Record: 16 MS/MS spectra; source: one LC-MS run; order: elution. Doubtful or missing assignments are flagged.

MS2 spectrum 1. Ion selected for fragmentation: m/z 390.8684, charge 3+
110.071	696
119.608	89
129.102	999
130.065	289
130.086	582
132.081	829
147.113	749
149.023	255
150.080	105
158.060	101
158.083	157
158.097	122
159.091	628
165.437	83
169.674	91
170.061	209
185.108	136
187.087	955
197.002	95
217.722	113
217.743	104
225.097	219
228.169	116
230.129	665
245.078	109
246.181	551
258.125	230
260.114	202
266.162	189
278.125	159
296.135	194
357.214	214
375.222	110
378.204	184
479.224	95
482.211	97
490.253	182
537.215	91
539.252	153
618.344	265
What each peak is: 147.113 y1 | 246.181 y2 | 375.222 y3 | 490.253 y4 | 618.344 y5 | 378.204 y6 2+ | 258.125 b2 | 129.102 y1-H2O | 130.086 y1-NH3 | 228.169 y2-H2O | 357.214 y3-H2O | 230.129 a2 | 225.097 internal SH | 245.078 internal DE | 266.162 internal HK | 278.125 internal ASH-H2O | 296.135 internal ASH | 482.211 internal WASH | 110.071 immonium H | 159.091 immonium W
Suggested sequence: AWASHKDEVK 0.99
Matched intensity: 63%; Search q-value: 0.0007; Specificity: one end was not made by the enzyme

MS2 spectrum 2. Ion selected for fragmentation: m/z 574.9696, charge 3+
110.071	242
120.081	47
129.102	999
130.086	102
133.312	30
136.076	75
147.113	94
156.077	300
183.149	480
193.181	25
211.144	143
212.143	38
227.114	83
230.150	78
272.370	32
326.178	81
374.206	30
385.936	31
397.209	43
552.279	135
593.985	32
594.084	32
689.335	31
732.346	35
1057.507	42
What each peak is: 156.077 y1 | 227.114 y2 | 326.178 y3 | 552.279 y5 | 689.335 y6 | 230.150 b2 | 374.206 internal PIY | 397.209 internal PEVA | 110.071 immonium H | 120.081 immonium F | 136.076 immonium Y
Suggested sequence: TKPIYGVQFHPEVAH 0.90
Matched intensity: 35%; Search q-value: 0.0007; Specificity: one end was not made by the enzyme

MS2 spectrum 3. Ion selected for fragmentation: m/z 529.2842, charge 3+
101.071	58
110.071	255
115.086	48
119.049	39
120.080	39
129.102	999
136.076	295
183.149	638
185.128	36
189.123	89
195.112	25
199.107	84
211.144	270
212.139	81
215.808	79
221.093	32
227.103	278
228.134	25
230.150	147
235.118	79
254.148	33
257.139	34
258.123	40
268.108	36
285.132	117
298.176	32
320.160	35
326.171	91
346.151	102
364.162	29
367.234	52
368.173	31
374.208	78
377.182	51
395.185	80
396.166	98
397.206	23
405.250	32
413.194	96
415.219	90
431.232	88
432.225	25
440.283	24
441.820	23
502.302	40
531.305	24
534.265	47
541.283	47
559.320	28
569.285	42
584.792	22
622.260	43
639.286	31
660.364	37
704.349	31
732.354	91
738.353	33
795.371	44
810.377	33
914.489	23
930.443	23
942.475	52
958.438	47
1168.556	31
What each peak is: 189.123 y2 | 415.219 y4 | 230.150 b2 | 440.283 b4 | 660.364 b6 | 397.206 y4-H2O | 534.265 y5-H2O | 810.377 y7-NH3 | 212.139 b2-H2O | 320.160 internal YGV | 326.171 internal PEV | 346.151 internal HPE-H2O | 364.162 internal HPE | 374.208 internal PIY | 413.194 internal QFH | 431.232 internal PIYG | 432.225 internal GVQF | 502.302 internal KPIY | 101.071 immonium Q | 110.071 immonium H | 120.080 immonium F | 136.076 immonium Y
Suggested sequence: TKPIYGVQFHPEVA 0.80

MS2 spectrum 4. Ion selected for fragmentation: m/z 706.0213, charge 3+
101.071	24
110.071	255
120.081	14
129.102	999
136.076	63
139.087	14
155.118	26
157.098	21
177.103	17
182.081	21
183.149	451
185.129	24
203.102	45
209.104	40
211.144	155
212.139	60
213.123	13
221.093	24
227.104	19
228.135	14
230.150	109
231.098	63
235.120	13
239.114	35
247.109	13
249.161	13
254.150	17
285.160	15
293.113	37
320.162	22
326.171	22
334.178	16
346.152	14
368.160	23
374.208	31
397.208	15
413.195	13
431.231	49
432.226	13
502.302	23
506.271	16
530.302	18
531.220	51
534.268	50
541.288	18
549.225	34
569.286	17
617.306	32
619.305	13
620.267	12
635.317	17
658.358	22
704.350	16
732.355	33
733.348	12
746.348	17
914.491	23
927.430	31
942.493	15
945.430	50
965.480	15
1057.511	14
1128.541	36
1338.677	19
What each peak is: 182.081 y1 | 549.225 y4 | 620.267 y5 | 945.430 y8 | 230.150 b2 | 293.113 y2-H2O | 531.220 y4-H2O | 927.430 y8-H2O | 212.139 b2-H2O | 213.123 b2-NH3 | 320.162 internal YGV | 326.171 internal PEV | 334.178 internal IYG | 374.208 internal PIY | 397.208 internal PEVA | 413.195 internal QFH | 431.231 internal PIYG | 432.226 internal GVQF | 502.302 internal KPIY | 534.268 internal PEVAH | 635.317 internal PEVAHT | 658.358 internal PIYGVQ | 101.071 immonium Q | 110.071 immonium H | 120.081 immonium F | 136.076 immonium Y
Suggested sequence: TKPIYGVQFHPEVAHTEY 0.90
Matched intensity: 31%; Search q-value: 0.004; Specificity: one end was not made by the enzyme

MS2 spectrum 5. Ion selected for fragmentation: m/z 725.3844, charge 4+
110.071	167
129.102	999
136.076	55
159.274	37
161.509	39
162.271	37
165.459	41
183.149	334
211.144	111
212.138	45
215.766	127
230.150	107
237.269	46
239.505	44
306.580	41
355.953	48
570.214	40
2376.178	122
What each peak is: 230.150 b2 | 129.102 y1-H2O | 212.138 b2-H2O | 110.071 immonium H | 136.076 immonium Y
Suggested sequence: KTKPIYGVQFHPEVAHTEYGNEILK 0.60

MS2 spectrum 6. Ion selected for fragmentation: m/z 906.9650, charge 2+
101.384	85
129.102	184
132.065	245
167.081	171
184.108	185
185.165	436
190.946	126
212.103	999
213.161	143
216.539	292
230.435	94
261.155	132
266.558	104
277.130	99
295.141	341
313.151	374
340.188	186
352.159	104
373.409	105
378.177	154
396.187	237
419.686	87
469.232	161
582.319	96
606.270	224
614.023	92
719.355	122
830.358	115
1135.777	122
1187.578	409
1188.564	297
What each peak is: 606.270 y5 | 719.355 y6 | 1187.578 y10 | 213.161 b2 | 185.165 a2 | 295.141 internal PNT-H2O | 313.151 internal PNT | 340.188 internal PLE | 469.232 internal PLEE
Suggested sequence: IVPNTTPLEEIESNKE 0.90
Matched intensity: 37%; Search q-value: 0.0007; Specificity: one end was not made by the enzyme

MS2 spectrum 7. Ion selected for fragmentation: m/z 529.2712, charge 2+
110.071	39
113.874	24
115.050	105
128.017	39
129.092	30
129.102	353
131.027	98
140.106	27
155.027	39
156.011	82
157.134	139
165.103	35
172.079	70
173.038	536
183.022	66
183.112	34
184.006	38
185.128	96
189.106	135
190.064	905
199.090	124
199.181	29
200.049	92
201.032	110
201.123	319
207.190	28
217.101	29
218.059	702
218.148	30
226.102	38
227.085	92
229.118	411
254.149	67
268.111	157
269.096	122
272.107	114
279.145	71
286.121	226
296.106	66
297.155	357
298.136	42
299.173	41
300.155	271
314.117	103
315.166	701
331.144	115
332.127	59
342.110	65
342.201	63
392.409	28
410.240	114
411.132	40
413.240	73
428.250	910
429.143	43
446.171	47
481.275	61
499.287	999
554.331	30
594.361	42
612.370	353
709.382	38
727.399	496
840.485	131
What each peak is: 218.148 y2 | 315.166 y3 | 428.250 y4 | 499.287 y5 | 612.370 y6 | 727.399 y7 | 840.485 y8 | 218.059 b2 | 331.144 b3 | 446.171 b4 | 129.102 y1-H2O | 201.123 y2-NH3 | 297.155 y3-H2O | 298.136 y3-NH3 | 410.240 y4-H2O | 709.382 y7-H2O | 200.049 b2-H2O | 201.032 b2-NH3 | 314.117 b3-NH3 | 429.143 b4-NH3 | 190.064 a2 | 157.134 internal IA-CO | 185.128 internal IA | 189.106 internal CI-CO | 217.101 internal CI | 229.118 internal ID | 300.155 internal DIA | 332.127 internal CID | 342.201 internal IDI | 413.240 internal IDIA
Suggested sequence: NCIDIALN(-nh3)AK 0.60

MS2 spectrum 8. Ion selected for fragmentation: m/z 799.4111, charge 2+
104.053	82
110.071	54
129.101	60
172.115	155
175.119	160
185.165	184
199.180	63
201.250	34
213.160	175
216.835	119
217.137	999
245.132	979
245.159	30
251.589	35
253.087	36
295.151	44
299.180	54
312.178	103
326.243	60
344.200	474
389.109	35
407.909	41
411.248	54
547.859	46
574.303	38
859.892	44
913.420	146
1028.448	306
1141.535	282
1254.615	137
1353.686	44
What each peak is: 175.119 y1 | 312.178 y2 | 411.248 y3 | 574.303 y4 | 913.420 y8 | 1028.448 y9 | 1141.535 y10 | 1254.615 y11 | 1353.686 y12 | 245.132 b2 | 344.200 b3 | 295.151 y2-NH3 | 217.137 a2 | 185.165 internal IV-CO | 213.160 internal IV | 326.243 internal IVI | 104.053 immonium M | 110.071 immonium H
Suggested sequence: MIVILDN(-nh3)GGQYVHR 0.50 / MIVILDNGGQ(-nh3)YVHR 0.25

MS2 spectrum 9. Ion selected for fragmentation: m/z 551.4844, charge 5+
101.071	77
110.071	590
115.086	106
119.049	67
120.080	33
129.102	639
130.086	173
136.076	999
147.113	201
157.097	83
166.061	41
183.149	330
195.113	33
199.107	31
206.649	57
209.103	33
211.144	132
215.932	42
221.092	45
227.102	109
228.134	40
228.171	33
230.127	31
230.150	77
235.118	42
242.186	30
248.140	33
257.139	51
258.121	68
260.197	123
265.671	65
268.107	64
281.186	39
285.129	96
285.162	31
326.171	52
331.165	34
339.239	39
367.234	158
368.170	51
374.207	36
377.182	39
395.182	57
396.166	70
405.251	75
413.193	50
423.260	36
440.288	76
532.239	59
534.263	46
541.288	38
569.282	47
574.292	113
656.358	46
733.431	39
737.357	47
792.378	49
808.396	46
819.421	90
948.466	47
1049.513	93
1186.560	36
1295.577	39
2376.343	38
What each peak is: 147.113 y1 | 260.197 y2 | 656.358 y6 | 819.421 y7 | 948.466 y8 | 1049.513 y9 | 230.150 b2 | 440.288 b4 | 129.102 y1-H2O | 130.086 y1-NH3 | 242.186 y2-H2O | 423.260 b4-NH3 | 157.097 internal GV | 183.149 internal PI-CO | 199.107 internal PE-CO | 209.103 internal AH | 211.144 internal PI | 221.092 internal YG | 227.102 internal PE | 228.134 internal VQ | 235.118 internal HP | 326.171 internal PEV | 339.239 internal KPI | 374.207 internal PIY | 413.193 internal QFH | 534.263 internal PEVAH | 101.071 immonium Q | 110.071 immonium H | 120.080 immonium F | 136.076 immonium Y
Suggested sequence: TKPIYGVQFHPEVAHTEYGN(-nh3)EILK 0.35

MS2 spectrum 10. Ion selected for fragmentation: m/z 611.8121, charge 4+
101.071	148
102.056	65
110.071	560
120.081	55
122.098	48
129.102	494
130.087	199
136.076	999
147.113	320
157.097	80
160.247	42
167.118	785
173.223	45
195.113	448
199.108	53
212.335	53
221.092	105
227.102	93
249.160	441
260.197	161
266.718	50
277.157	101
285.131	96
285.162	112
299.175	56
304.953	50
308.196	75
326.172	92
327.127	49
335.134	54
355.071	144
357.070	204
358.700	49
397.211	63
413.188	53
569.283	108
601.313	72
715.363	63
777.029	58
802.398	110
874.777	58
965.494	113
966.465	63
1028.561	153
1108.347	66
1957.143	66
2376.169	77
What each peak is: 147.113 y1 | 260.197 y2 | 965.494 y8 | 277.157 b2 | 129.102 y1-H2O | 130.087 y1-NH3 | 249.160 a2 | 326.172 internal PEV | 335.134 internal YGN | 397.211 internal PEVA | 101.071 immonium Q | 102.056 immonium E | 110.071 immonium H | 120.081 immonium F | 136.076 immonium Y
Suggested sequence: IYGVQFHPEVAHTEYGNEILK 0.60

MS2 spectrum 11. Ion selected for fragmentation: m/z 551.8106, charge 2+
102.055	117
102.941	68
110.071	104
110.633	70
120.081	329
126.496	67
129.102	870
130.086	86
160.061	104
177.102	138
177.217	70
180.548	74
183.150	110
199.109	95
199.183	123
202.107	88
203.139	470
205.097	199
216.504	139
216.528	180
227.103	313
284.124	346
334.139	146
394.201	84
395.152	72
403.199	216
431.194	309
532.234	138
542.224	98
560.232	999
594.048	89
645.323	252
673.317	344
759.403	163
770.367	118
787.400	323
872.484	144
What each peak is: 203.139 y2 | 787.400 b7 | 394.201 b7 2+ | 770.367 b7-NH3 | 759.403 a7 | 102.055 immonium E | 120.081 immonium F
Suggested sequence: KVPEGFEILA 0.60

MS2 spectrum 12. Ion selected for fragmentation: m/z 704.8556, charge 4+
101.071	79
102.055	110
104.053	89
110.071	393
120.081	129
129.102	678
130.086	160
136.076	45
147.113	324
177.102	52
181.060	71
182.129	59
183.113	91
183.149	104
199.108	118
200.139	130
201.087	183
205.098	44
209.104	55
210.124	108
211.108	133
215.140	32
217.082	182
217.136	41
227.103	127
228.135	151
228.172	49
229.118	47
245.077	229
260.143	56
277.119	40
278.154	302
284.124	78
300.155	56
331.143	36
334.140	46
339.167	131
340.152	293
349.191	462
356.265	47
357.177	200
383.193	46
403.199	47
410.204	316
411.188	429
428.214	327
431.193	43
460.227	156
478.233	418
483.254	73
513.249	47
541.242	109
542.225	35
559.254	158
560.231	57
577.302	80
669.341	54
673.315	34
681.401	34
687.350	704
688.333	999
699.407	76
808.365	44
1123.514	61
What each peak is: 147.113 y1 | 278.154 y2 | 349.191 y3 | 478.233 y4 | 577.302 y5 | 808.365 y7 | 1123.514 y10 | 245.077 b2 | 699.407 b6 | 129.102 y1-H2O | 130.086 y1-NH3 | 260.143 y2-H2O | 460.227 y4-H2O | 687.350 y6-H2O | 688.333 y6-NH3 | 681.401 b6-H2O | 483.254 b9-NH3 2+ | 217.082 a2 | 177.102 internal GF-CO | 199.108 internal PE-CO | 200.139 internal QV-CO | 201.087 internal EA | 205.098 internal GF | 209.104 internal AH | 211.108 internal EV-H2O | 227.103 internal PE | 228.135 internal QV | 228.172 internal VK | 229.118 internal EV | 277.119 internal FE | 284.124 internal PEG | 300.155 internal VEA | 331.143 internal CQV | 334.140 internal EGF | 339.167 internal QVE-H2O | 356.265 internal VKK | 357.177 internal QVE | 383.193 internal VPEG | 428.214 internal QVEA | 431.193 internal PEGF | 101.071 immonium Q | 102.055 immonium E | 104.053 immonium M | 110.071 immonium H | 120.081 immonium F
Suggested sequence: DEVKKVPEGFEILAHSDICQVEAMK as its M+1 isotope 0.90
Matched intensity: 79%; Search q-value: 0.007

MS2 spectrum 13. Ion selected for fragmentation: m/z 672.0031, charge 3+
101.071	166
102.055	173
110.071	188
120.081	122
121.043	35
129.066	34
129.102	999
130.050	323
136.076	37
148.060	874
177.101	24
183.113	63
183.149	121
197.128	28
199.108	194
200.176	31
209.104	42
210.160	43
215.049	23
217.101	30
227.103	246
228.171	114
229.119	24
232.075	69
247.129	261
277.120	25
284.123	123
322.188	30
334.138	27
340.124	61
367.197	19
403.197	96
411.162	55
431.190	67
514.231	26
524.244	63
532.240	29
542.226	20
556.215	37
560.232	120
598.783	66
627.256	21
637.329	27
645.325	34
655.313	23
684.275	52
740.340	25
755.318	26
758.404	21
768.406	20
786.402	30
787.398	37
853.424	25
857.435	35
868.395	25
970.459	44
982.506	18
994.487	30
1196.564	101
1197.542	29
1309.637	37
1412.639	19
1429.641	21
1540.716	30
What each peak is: 148.060 y1 | 247.129 y2 | 228.171 b2 | 787.398 b7 | 130.050 y1-H2O | 229.119 y2-H2O | 210.160 b2-H2O | 200.176 a2 | 284.123 internal PEG | 322.188 internal LAH | 334.138 internal EGF | 340.124 internal HSD | 411.162 internal AHSD | 431.190 internal PEGF | 560.232 internal PEGFE | 101.071 immonium Q | 102.055 immonium E | 110.071 immonium H | 120.081 immonium F
Suggested sequence: KVPEGFEILAHSDICQVE 0.60

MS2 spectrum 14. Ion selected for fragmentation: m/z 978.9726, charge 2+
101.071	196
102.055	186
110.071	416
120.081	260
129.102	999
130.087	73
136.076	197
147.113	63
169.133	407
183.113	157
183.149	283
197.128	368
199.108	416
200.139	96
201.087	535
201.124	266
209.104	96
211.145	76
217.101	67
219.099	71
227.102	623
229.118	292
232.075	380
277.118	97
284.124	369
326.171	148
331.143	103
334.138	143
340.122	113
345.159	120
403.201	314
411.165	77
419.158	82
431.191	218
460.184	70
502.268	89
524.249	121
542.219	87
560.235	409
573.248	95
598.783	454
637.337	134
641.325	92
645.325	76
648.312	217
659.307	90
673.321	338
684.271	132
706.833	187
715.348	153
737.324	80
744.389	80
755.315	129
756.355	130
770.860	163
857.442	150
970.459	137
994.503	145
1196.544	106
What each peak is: 219.099 y2 | 197.128 b2 | 326.171 b3 | 659.307 b6 | 648.312 b12 2+ | 756.355 b14 2+ | 201.087 y2-H2O | 169.133 a2 | 970.459 parent-NH3 2+ | 284.124 internal PEG | 331.143 internal CQV | 334.138 internal EGF | 340.122 internal HSD | 345.159 internal ICQ | 411.165 internal AHSD | 419.158 internal SDIC | 431.191 internal PEGF | 460.184 internal DICQ | 560.235 internal PEGFE | 673.321 internal PEGFEI | 101.071 immonium Q | 102.055 immonium E | 110.071 immonium H | 120.081 immonium F
Suggested sequence: VPEGFEILAHSDICQVEA 0.55

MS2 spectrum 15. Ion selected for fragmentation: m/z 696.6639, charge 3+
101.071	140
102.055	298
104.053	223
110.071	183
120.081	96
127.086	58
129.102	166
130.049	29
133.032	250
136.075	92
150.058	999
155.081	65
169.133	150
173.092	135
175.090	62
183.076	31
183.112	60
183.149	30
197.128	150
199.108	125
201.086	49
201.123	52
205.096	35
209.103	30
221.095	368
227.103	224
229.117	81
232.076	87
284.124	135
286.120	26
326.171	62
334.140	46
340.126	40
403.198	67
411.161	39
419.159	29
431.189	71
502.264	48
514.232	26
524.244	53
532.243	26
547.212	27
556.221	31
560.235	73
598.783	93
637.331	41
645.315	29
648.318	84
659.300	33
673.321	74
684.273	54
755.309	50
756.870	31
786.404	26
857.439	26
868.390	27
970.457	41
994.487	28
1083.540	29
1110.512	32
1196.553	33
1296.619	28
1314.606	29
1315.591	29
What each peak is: 150.058 y1 | 221.095 y2 | 197.128 b2 | 326.171 b3 | 659.300 b6 | 648.318 b12 2+ | 560.235 y5-NH3 | 169.133 a2 | 173.092 internal EA-CO | 183.076 internal EA-H2O | 199.108 internal PE-CO | 201.086 internal EA | 201.123 internal DI-CO | 205.096 internal GF | 209.103 internal AH | 227.103 internal PE | 229.117 internal DI | 232.076 internal CQ | 284.124 internal PEG | 334.140 internal EGF | 340.126 internal HSD | 411.161 internal AHSD | 419.159 internal SDIC | 431.189 internal PEGF | 673.321 internal PEGFEI | 101.071 immonium Q | 102.055 immonium E | 104.053 immonium M | 110.071 immonium H | 120.081 immonium F
Suggested sequence: VPEGFEILAHSDICQVEAM 0.85
Matched intensity: 70%; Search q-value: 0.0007; Specificity: one end was not made by the enzyme

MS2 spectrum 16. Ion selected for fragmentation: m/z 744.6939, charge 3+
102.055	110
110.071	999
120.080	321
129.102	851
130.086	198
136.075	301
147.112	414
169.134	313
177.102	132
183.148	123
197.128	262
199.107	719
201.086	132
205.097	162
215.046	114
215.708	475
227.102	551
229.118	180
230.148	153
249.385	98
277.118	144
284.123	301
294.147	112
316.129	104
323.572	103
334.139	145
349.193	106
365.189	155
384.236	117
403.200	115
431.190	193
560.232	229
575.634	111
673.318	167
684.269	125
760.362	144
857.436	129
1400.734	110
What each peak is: 147.112 y1 | 294.147 y2 | 365.189 y3 | 197.128 b2 | 129.102 y1-H2O | 130.086 y1-NH3 | 230.148 y2-CH4SO | 277.118 y2-NH3 | 760.362 y7-CH4SO | 169.134 a2 | 284.123 internal PEG | 316.129 internal EGF-H2O | 334.139 internal EGF | 431.190 internal PEGF | 560.232 internal PEGFE | 673.318 internal PEGFEI | 102.055 immonium E | 110.071 immonium H | 120.080 immonium F
Suggested sequence: VPEGFEILAHSDICQVEAM(ox)K 0.60

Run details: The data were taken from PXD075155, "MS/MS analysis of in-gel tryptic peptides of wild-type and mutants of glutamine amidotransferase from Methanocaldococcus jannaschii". The sample is from Methanocaldococcus jannaschii. Purified protein run on 12% SDS-PAGE, band cut out, reduced with DTT, in-gel trypsin digestion, C18 desalting; nanoLC (PepMap C18, 25 cm) Q Exactive HF, positive mode, data-dependent top-15 HCD MS/MS. Experimental condition: material: purified recombinant glutamine amidotransferase, in-gel tryptic peptides; genotype: D110N substitution. Proteins were digested with trypsin. Spectrometer: Q Exactive HF.